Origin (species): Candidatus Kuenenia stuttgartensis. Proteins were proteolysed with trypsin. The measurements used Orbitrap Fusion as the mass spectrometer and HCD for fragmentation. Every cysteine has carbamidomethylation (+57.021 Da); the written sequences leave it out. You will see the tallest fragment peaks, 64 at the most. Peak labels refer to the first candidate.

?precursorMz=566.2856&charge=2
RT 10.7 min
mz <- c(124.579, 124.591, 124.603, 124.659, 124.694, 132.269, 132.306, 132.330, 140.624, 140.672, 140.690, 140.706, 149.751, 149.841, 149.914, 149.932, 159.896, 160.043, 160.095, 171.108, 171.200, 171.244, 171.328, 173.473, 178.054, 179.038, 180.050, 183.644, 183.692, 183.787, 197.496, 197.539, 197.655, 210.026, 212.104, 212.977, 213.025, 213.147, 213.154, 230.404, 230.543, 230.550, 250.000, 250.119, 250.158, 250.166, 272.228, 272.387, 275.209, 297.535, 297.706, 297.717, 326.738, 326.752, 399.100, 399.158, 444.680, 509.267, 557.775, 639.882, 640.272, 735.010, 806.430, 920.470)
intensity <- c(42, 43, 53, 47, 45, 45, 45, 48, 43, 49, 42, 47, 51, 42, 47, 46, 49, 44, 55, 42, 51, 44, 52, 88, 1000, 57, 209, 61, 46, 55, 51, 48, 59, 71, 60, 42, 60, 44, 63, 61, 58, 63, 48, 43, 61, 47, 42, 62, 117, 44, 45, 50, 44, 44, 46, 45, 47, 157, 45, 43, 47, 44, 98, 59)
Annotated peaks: b2 (212.104); y2 (275.209); y9++ (509.267); p-NH3++ (557.775); y7 (806.430); y8 (920.470)
First choice: NPNSTDIDKK (high)
Elemental formula: C46H78N14O19; Precursor error: -0.1 ppm